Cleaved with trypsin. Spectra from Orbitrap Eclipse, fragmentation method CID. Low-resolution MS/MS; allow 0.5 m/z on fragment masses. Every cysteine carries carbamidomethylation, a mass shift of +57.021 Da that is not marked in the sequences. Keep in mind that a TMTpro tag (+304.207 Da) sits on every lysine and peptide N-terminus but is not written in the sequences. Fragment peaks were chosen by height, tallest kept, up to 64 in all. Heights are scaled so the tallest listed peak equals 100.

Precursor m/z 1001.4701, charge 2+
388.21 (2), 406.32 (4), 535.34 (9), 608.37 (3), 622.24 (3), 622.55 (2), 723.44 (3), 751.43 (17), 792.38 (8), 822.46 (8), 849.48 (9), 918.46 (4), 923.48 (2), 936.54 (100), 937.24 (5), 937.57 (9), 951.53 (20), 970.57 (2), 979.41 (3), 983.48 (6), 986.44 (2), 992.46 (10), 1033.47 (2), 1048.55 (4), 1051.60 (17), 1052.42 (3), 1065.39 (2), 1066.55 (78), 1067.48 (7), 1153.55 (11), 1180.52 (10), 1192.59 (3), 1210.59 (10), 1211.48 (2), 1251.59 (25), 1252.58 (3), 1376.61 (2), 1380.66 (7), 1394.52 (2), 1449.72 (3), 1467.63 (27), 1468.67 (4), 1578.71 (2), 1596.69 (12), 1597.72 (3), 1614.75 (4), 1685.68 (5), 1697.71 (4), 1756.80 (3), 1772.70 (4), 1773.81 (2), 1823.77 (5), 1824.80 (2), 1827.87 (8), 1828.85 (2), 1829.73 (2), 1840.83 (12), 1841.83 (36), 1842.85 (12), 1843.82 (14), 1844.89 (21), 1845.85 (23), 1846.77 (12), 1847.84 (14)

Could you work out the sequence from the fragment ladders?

The uncharged mass of the precursor at m/z 1001.4701 (2+) is 2000.926 Da.

y series, read from the C-terminus, starting from water plus a proton (19.018):
y ion 388.21: +369.19 = a stretch of undetermined residues
y ion 608.37: +220.16 = a gap, perhaps G + Y
y ion 792.38: +184.01 = a gap, perhaps A + L/I, or P + S
y ion 849.48: +57.10 = G
y ion 936.54: +87.06 = S
y ion 1051.60: +115.06 = D
y ion 1180.52: +128.92 = E
y ion 1251.59: +71.07 = A
y ion 1380.66: +129.07 = E
y ion 1467.63: +86.97 = S
y ion 1596.69: +129.06 = E
Last y -> MH+ (whole peptide): 405.24 = T with the terminal +304.21

Starting from a proton (1.007), the b series reads from the N-terminus:
b1 406.32: +405.31 = T with the terminal +304.21
b2 535.34: +129.02 = E
b3 622.24: +86.90 = S
b4 751.43: +129.19 = E
b5 822.46: +71.03 = A
b6 951.53: +129.07 = E
b7 1066.55: +115.02 = D
b8 1153.55: +87.00 = S
b9 1210.59: +57.04 = G
b11 1394.52: +183.93 = a gap, perhaps A + L/I, or P + S
b13 1614.75: +220.23 = a gap, perhaps G + Y
b14 1685.68: +70.93 = A
b15 1756.80: +71.12 = A
b16 1827.87: +71.07 = A
MH+ - H2O - last b ion: 156.05 = R

What the steps support is TESEAEDSG[183.93][220.23]AAAR; they leave the rest open.

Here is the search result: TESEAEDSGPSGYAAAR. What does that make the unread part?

183.93: PS, 184.085 by calculation
220.23: GY, 220.085 by calculation
The peptide's calculated mass is 2000.925 Da.

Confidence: 99%
Assigned peaks:
y4 388.21
b1 406.32
b2 535.34
y6 608.37
b3 622.24
a4 723.44
b4 751.43
y8 792.38
b5 822.46
y9 849.48
y10-H2O 918.46
a6 923.48
y10 936.54
b6 951.53
parent-H2O^2+ 992.46
y11-H2O 1033.47
b7-H2O 1048.55
y11 1051.60
y11 iso1 1052.42
b7 1066.55
b7 iso1 1067.48
b8 1153.55
y12 1180.52
b9-H2O 1192.59
b9 1210.59
b9 iso1 1211.48
y13 1251.59
y13 iso1 1252.58
b11-H2O 1376.61
y14 1380.66
b11 1394.52
y15-H2O 1449.72
y15 1467.63
y15 iso1 1468.67
y16-H2O 1578.71
y16 1596.69
y16 iso1 1597.72
b13 1614.75
b14 1685.68
b15 1756.80
b16 1827.87
b16 iso1 1828.85